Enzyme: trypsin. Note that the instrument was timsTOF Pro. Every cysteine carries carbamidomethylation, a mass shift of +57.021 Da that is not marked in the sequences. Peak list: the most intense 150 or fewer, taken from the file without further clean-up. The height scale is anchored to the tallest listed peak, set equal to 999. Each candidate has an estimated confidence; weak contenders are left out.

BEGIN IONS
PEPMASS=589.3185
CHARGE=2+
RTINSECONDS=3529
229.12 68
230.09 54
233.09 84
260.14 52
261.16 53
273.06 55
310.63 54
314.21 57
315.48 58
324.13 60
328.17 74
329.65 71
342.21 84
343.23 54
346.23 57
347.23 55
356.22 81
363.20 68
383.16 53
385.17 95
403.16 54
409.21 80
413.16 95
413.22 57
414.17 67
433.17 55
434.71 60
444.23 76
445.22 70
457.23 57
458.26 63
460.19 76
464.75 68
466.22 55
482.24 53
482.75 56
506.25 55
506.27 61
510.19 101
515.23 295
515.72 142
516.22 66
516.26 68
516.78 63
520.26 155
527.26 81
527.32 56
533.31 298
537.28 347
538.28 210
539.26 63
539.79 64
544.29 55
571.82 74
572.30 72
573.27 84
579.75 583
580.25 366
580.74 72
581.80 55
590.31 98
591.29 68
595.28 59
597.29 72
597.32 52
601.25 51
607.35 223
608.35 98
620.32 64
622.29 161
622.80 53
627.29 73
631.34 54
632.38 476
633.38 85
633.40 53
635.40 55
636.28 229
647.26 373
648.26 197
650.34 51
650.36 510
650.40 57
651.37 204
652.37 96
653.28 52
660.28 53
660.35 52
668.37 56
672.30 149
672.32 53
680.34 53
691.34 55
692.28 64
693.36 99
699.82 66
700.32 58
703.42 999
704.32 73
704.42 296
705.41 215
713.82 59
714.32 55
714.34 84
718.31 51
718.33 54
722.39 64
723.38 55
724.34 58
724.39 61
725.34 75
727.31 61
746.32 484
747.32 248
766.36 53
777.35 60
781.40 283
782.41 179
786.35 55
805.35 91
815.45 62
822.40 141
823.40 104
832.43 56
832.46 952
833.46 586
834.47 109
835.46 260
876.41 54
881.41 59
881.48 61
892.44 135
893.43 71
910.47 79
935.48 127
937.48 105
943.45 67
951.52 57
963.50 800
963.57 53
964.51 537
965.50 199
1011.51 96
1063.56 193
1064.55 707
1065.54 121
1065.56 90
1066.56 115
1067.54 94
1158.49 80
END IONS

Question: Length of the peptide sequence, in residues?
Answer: 10 residues long.

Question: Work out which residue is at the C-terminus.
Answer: Lysine (K).

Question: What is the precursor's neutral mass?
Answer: Neutral mass = 2 × (m/z − 1.00728) = 1176.622 Da.

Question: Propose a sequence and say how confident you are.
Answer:
#1 LTMEAVCILK - almost certain, 99%

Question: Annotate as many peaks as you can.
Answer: [(328.17, "b3-H2O"), (433.17, "int(TMEA)"), (533.31, "y4"), (632.38, "y5"), (633.38, "y5 M+1"), (703.42, "y6"), (704.42, "y6 M+1"), (805.35, "b7"), (832.46, "y7"), (833.46, "y7 M+1"), (834.47, "y7 M+2"), (963.50, "y8"), (964.51, "y8 M+1"), (965.50, "y8 M+2"), (1064.55, "y9")]

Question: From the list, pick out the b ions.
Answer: b7.

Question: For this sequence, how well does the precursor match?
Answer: The mass error is -1.9 ppm, as the calculated m/z is 589.3196.

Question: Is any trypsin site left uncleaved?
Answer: None.